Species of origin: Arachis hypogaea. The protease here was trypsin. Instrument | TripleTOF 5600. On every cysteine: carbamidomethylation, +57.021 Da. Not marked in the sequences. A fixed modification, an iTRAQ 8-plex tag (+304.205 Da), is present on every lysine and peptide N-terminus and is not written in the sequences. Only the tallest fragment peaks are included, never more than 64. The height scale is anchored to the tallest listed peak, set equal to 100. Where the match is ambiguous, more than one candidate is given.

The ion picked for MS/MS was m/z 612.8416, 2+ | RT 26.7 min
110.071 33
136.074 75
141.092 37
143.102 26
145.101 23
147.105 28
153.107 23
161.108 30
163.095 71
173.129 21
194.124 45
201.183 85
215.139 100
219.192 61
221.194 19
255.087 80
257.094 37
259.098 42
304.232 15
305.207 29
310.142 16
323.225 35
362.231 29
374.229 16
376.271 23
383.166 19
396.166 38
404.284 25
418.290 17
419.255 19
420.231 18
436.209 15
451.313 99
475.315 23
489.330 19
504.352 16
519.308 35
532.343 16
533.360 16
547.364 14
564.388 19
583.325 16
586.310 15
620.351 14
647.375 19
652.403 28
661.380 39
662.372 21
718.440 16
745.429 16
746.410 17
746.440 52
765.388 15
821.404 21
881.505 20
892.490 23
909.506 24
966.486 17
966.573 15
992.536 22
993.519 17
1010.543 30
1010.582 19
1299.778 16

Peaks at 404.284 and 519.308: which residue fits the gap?
The gap is 115.024, which matches aspartate (D), residue mass 115.027.

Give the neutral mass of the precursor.
Neutral mass = 2 × (m/z − 1.00728) = 1223.669 Da.

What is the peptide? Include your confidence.
VDINYTPV (confident, 98%)

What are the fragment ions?
y2 (215.139) | y7 (821.404) | b1 (404.284) | b2 (519.308) | b4 (746.440) | b5 (909.506) | b6 (1010.543) | b6-18 (992.536) | b6-17 (993.519) | a4 (718.440) | a5 (881.505) | imm. Y (136.074)

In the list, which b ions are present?
b1, b2, b4, b5 and b6.